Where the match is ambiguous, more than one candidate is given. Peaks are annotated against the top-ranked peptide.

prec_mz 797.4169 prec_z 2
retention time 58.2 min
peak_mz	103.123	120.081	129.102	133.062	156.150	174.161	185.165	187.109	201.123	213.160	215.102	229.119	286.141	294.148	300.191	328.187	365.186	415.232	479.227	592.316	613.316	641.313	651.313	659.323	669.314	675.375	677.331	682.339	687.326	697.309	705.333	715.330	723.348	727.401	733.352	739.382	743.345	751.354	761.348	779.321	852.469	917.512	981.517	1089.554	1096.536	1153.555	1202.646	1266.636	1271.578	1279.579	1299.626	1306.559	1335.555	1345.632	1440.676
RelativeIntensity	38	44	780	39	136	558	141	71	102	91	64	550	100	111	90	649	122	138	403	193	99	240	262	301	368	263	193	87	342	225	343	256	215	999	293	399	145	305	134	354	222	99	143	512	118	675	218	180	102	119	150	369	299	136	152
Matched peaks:
y2 +M[Oxidation]K: 294.15
y3 +A: 365.19
y4 +N: 479.23
y5 +I: 592.32
y6 +F: 739.38
y7 +I: 852.47
y8 +E: 981.52
y9 +D: 1096.54
y10 +G: 1153.56
y11 +L: 1266.64
b2 +LD: 229.12
b3 +V: 328.19
b6 +LGD: 613.32
y1-H2O: 129.10
y4-CH4SO: 415.23
y8-CH4SO: 917.51
y10-CH4SO: 1089.55
y11-CH4SO: 1202.65
a2: 201.12
a3: 300.19
internal-LGD: 286.14
imm. F: 120.08
Suggested sequence: LDVLGDEIFINAM[Oxidation]K - confident, 99%
PTMs: oxidation on M13 | Formula: C71H116N16O23S | Precursor error: +4.5 ppm | Intensity explained: 43% | Backbone bonds with an ion: 11 of 13 | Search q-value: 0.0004 | Observed mass: 1592.819 Da

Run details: Peptides were generated by digestion with trypsin.